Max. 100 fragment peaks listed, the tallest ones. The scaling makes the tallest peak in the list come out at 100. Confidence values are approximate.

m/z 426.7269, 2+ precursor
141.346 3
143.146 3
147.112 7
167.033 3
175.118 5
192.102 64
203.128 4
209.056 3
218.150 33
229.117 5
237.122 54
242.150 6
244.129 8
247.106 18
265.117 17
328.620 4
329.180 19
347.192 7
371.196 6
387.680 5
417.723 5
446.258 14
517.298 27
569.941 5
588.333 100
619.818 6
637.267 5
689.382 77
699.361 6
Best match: YTAAVEAK - 0.99
Modifications: none; Formula: C38H61N9O13; Calculated mass: 851.4389 Da; Bonds covered: 7 of 7; Taxon: Homo sapiens; Residues the ladder does not order: none
Peak labels: 147.112 (y1), 218.150 (y2), 347.192 (y3), 446.258 (y4), 517.298 (y5), 588.333 (y6), 689.382 (y7), 265.117 (b2), 329.180 (y3-18), 247.106 (b2-18), 237.122 (a2), 417.723 (precursor-18(2+)), 229.117 (int. VE), 242.150 (int. AAV), 244.129 (int. TAA)

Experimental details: This sample is of Homo sapiens origin. The proteins underwent trypsin digestion. Instrument of acquisition: Q Exactive. Multiply charged fragments may be listed at their singly charged m/z, since the data were charge-deconvoluted.